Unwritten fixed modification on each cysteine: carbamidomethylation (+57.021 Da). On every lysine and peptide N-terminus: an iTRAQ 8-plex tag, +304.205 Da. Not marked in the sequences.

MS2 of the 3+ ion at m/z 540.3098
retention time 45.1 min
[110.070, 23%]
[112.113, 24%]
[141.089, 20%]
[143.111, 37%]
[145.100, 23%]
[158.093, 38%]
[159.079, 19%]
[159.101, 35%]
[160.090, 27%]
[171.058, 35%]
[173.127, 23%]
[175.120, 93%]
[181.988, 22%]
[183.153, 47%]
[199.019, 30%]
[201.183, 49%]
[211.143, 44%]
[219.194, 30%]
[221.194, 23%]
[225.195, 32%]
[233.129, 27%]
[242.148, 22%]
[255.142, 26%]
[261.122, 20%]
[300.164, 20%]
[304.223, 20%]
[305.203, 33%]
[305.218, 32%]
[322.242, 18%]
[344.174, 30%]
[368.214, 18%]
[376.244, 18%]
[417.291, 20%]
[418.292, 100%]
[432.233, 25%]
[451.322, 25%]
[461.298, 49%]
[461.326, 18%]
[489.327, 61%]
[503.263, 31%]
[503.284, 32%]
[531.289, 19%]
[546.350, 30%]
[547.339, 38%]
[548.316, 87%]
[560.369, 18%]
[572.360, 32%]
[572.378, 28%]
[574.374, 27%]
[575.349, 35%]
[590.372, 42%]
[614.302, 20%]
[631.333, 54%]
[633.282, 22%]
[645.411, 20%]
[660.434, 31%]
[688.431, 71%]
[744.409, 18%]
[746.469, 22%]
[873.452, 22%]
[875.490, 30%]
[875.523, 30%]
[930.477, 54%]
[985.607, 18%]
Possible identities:
* LATVGELQAAWR, probability 99%
Precursor mass error: -4.3 ppm
Cleavages seen: 10 of 11
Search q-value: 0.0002
Order not shown by the fragments: A10-W11
Peaks accounted for: 158.09 y1-NH3, 175.12 y1, 344.17 y2-NH3, 418.29 b1, 432.23 y3, 489.33 b2, 503.26 y4, 572.38 b3-H2O, 590.37 b3, 614.30 y5-NH3, 631.33 y5, 744.41 y6, 746.47 b5, 873.45 y7, 875.52 b6, 930.48 y8

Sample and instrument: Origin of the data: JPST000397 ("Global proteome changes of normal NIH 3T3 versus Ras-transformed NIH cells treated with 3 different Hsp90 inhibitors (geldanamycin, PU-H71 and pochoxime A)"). The material is from Mus musculus. Recorded for this sample: material: cultured fibroblast cells; time: 24 h treatment; medium: DMEM with 10% fetal bovine serum; mixed in run: normal NIH-3T3 and Ras-transformed NIH-3T3 cells treated with vehicle (DMSO), geldanamycin, PU-H71 or pochoxime A. The sample was digested using trypsin. Which instrument? TripleTOF 5600.